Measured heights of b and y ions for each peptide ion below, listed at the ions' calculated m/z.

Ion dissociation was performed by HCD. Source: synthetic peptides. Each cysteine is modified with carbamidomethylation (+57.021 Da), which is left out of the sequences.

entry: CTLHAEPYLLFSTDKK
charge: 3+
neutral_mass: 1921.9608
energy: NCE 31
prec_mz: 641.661
msms:
- [147.11, 80, "y1"]
- [262.09, 30, "b2"]
- [275.21, 290, "y2"]
- [292.14, 10, "b5++"]
- [356.66, 80, "b6++"]
- [363.20, 110, "y6++"]
- [390.23, 60, "y3"]
- [405.18, 440, "b7++"]
- [419.74, 70, "y7++"]
- [476.28, 30, "y8++"]
- [486.72, 130, "b8++"]
- [491.28, 100, "y4"]
- [512.23, 80, "b4"]
- [543.26, 220, "b9++"]
- [578.31, 500, "y5"]
- [583.27, 160, "b5"]
- [599.80, 20, "b10++"]
- [606.34, 60, "y10++"]
- [712.31, 540, "b6"]
- [725.38, 1000, "y6"]
- [774.91, 60, "y13++"]
- [809.36, 100, "b7"]
- [838.47, 620, "y7"]
- [951.55, 220, "y8"]
- [972.42, 760, "b8"]
- [1085.51, 440, "b9"]
- [1114.61, 40, "y9"]
- [1198.59, 100, "b10"]
- [1211.67, 20, "y10"]

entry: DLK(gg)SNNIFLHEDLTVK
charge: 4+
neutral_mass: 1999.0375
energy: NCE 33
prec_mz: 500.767
msms:
- [147.11, 400, "y1"]
- [229.12, 210, "b2"]
- [236.13, 20, "b3++"]
- [246.18, 150, "y2"]
- [336.67, 20, "b5++"]
- [347.23, 60, "y3"]
- [367.87, 20, "y9+++"]
- [421.22, 1000, "y7++"]
- [432.89, 30, "b10+++"]
- [460.31, 130, "y4"]
- [471.26, 230, "b3"]
- [477.77, 450, "y8++"]
- [551.30, 850, "y9++"]
- [575.34, 170, "y5"]
- [580.31, 30, "b9++"]
- [585.63, 50, "b14+++"]
- [591.32, 110, "y14+++"]
- [607.84, 250, "y10++"]
- [664.86, 120, "y11++"]
- [672.33, 70, "b5"]
- [704.38, 420, "y6"]
- [713.36, 90, "b11++"]
- [721.89, 50, "y12++"]
- [765.40, 160, "y13++"]
- [786.37, 160, "b6"]
- [841.44, 550, "y7"]
- [954.53, 170, "y8"]
- [1101.59, 170, "y9"]

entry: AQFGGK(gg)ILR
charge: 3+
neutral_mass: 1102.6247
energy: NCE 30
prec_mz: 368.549
msms:
- [175.12, 630, "y1"]
- [200.10, 630, "b2"]
- [201.15, 20, "y3++"]
- [288.20, 750, "y2"]
- [322.22, 440, "y4++"]
- [347.17, 30, "b3"]
- [350.73, 460, "y5++"]
- [379.24, 170, "y6++"]
- [401.29, 1000, "y3"]
- [452.77, 130, "y7++"]
- [461.21, 20, "b5"]
- [643.42, 420, "y4"]
- [700.45, 680, "y5"]
- [757.47, 930, "y6"]

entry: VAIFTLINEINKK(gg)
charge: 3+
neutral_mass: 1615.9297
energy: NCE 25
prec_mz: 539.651
msms:
- [171.11, 720, "b2"]
- [261.16, 270, "y1"]
- [284.20, 310, "b3"]
- [308.69, 60, "y4++"]
- [373.21, 30, "y5++"]
- [389.25, 110, "y2"]
- [430.24, 220, "y6++"]
- [431.27, 80, "b4"]
- [486.78, 170, "y7++"]
- [503.29, 640, "y3"]
- [532.31, 150, "b5"]
- [543.32, 140, "y8++"]
- [593.84, 510, "y9++"]
- [616.38, 590, "y4"]
- [645.40, 340, "b6"]
- [667.38, 1000, "y10++"]
- [723.92, 990, "y11++"]
- [745.42, 350, "y5"]
- [758.48, 100, "b7"]
- [759.44, 490, "y12++"]
- [859.46, 920, "y6"]
- [872.52, 40, "b8"]
- [972.55, 270, "y7"]
- [1001.57, 80, "b9"]
- [1085.63, 90, "y8"]
- [1186.68, 70, "y9"]

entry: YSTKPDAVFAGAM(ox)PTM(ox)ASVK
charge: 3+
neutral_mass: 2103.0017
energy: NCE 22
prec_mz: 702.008
msms:
- [375.20, 143, "y7++"]
- [448.71, 286, "y8++"]
- [484.23, 71, "y9++"]
- [505.25, 143, "b9++"]
- [512.74, 143, "y10++"]
- [548.26, 143, "y11++"]
- [569.28, 286, "b11++"]
- [604.80, 286, "b12++"]
- [621.80, 143, "y12++"]
- [678.32, 214, "b13++"]
- [749.39, 1000, "y7"]
- [862.43, 214, "b8"]
- [896.42, 286, "y8"]
- [1009.50, 143, "b9"]
- [1024.48, 286, "y10"]
- [1080.54, 214, "b10"]
- [1137.56, 71, "b11"]
- [1208.59, 71, "b12"]

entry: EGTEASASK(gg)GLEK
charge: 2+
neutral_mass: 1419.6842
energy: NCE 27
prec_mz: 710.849
msms:
- [147.11, 100, "y1"]
- [187.07, 50, "b2"]
- [276.16, 110, "y2"]
- [288.12, 110, "b3"]
- [389.24, 30, "y3"]
- [417.16, 90, "b4"]
- [446.26, 260, "y4"]
- [467.25, 30, "y8++"]
- [488.20, 80, "b5"]
- [502.77, 60, "y9++"]
- [567.29, 70, "y10++"]
- [575.23, 40, "b6"]
- [617.82, 150, "y11++"]
- [646.33, 70, "y12++"]
- [688.40, 140, "y5"]
- [733.30, 10, "b8"]
- [775.43, 440, "y6"]
- [846.47, 460, "y7"]
- [933.50, 1000, "y8"]
- [975.44, 40, "b9"]
- [1004.54, 590, "y9"]
- [1032.46, 10, "b10"]
- [1133.58, 170, "y10"]
- [1145.54, 30, "b11"]
- [1234.63, 20, "y11"]
- [1274.59, 40, "b12"]

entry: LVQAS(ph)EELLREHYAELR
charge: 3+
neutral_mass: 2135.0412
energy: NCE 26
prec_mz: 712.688
msms:
- [175.12, 140, "y1"]
- [213.16, 1000, "b2"]
- [288.20, 370, "y2"]
- [341.22, 440, "b3"]
- [412.26, 80, "b4"]
- [537.28, 290, "y8++"]
- [593.82, 130, "y9++"]
- [610.31, 80, "b10++"]
- [650.36, 180, "y10++"]
- [651.35, 240, "y5"]
- [714.88, 400, "y11++"]
- [743.36, 80, "b12++"]
- [779.40, 260, "y12++"]
- [788.40, 460, "y6"]
- [862.90, 520, "y13++"]
- [898.42, 550, "y14++"]
- [924.93, 190, "b15++"]
- [962.45, 320, "y15++"]
- [1011.99, 160, "y16++"]

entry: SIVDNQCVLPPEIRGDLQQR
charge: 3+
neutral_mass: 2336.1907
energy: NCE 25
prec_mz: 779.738
msms:
- [201.12, 110, "b2"]
- [300.19, 30, "b3"]
- [415.22, 20, "b4"]
- [493.28, 20, "y8++"]
- [529.26, 20, "b5"]
- [544.32, 20, "y4"]
- [606.33, 40, "y10++"]
- [654.85, 1000, "y11++"]
- [657.32, 40, "b6"]
- [711.40, 250, "y12++"]
- [760.93, 150, "y13++"]
- [840.95, 240, "y14++"]
- [904.98, 80, "y15++"]
- [916.42, 20, "b8"]
- [962.00, 70, "y16++"]
- [1019.51, 170, "y17++"]
- [1029.50, 40, "b9"]
- [1069.04, 110, "y18++"]

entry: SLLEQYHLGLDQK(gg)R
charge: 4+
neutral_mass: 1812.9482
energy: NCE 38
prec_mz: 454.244
msms:
- [175.12, 320, "y1"]
- [201.12, 480, "b2"]
- [273.16, 20, "y3++"]
- [314.21, 30, "b3"]
- [387.22, 20, "y5++"]
- [417.26, 170, "y2"]
- [472.27, 30, "y7++"]
- [540.80, 220, "y8++"]
- [545.32, 340, "y3"]
- [622.33, 70, "y9++"]
- [660.34, 320, "y4"]
- [686.36, 40, "y10++"]
- [699.36, 40, "b12++"]
- [750.88, 80, "y11++"]
- [773.43, 410, "y5"]
- [830.45, 1000, "y6"]
- [943.53, 590, "y7"]
- [1080.59, 180, "y8"]
- [1243.65, 50, "y9"]

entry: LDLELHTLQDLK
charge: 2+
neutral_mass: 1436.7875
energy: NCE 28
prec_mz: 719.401
msms:
- [147.11, 450, "y1"]
- [229.12, 280, "b2"]
- [260.20, 1000, "y2"]
- [342.20, 300, "b3"]
- [375.22, 160, "y3"]
- [427.74, 60, "y7++"]
- [471.24, 400, "b4"]
- [484.28, 80, "y8++"]
- [503.28, 120, "y4"]
- [548.80, 30, "y9++"]
- [584.33, 70, "b5"]
- [589.81, 50, "b10++"]
- [605.35, 200, "y10++"]
- [616.37, 110, "y5"]
- [662.86, 60, "y11++"]
- [717.41, 360, "y6"]
- [721.39, 170, "b6"]
- [822.44, 120, "b7"]
- [854.47, 460, "y7"]
- [967.56, 190, "y8"]
- [1063.58, 40, "b9"]
- [1096.60, 80, "y9"]
- [1178.61, 180, "b10"]
- [1291.69, 30, "b11"]

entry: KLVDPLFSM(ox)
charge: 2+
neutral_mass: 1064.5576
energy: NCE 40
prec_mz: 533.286
msms:
- [166.05, 940, "y1"]
- [242.19, 50, "b2"]
- [253.09, 1000, "y2"]
- [341.25, 140, "b3"]
- [400.15, 110, "y3"]
- [456.28, 320, "b4"]
- [553.33, 60, "b5"]
- [610.29, 50, "y5"]
- [666.42, 200, "b6"]
- [813.49, 80, "b7"]
- [900.52, 20, "b8"]

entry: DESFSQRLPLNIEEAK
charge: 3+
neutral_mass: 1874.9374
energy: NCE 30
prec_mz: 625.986
msms:
- [147.11, 60, "y1"]
- [218.15, 110, "y2"]
- [245.08, 400, "b2"]
- [332.11, 120, "b3"]
- [347.19, 40, "y3"]
- [425.69, 40, "b7++"]
- [457.25, 60, "y8++"]
- [476.24, 60, "y4"]
- [482.23, 10, "b8++"]
- [530.76, 20, "b9++"]
- [589.32, 40, "y5"]
- [591.85, 70, "y10++"]
- [655.88, 90, "y11++"]
- [699.39, 630, "y12++"]
- [703.36, 130, "y6"]
- [772.93, 360, "y13++"]
- [816.45, 1000, "y7"]
- [850.37, 40, "b7"]
- [913.50, 160, "y8"]
- [963.45, 30, "b8"]
- [1026.58, 20, "y9"]